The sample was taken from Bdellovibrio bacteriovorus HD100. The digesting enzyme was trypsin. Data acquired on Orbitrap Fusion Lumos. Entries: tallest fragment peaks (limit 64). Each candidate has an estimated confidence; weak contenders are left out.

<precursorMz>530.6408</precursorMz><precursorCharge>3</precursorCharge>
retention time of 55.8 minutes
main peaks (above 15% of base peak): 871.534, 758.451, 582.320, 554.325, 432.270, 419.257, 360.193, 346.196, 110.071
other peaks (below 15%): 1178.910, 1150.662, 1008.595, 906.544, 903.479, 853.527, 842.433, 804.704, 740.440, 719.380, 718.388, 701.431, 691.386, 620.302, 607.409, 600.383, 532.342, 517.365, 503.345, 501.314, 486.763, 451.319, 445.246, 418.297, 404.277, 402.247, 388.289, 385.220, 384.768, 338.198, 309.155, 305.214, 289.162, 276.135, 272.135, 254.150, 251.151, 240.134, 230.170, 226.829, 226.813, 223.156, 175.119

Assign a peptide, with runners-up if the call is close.
(tmtpro)-GGYHLGTVVLNR (very high)

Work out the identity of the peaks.
110.071 immonium H
175.119 y1
223.156 internal HL-28
251.151 internal HL
272.135 y2-17
289.162 y2
305.214 cleaved tag
360.193 b4^2
385.220 y3-17
402.247 y3
419.257 b2
445.246 b6^2
486.763 b7-18^2
501.314 y4
554.325 a3
582.320 b3
600.383 y5
691.386 a4
701.431 y6
719.380 b4
740.440 y7-18
758.451 y7
853.527 y8-18
871.534 y8
1008.595 y9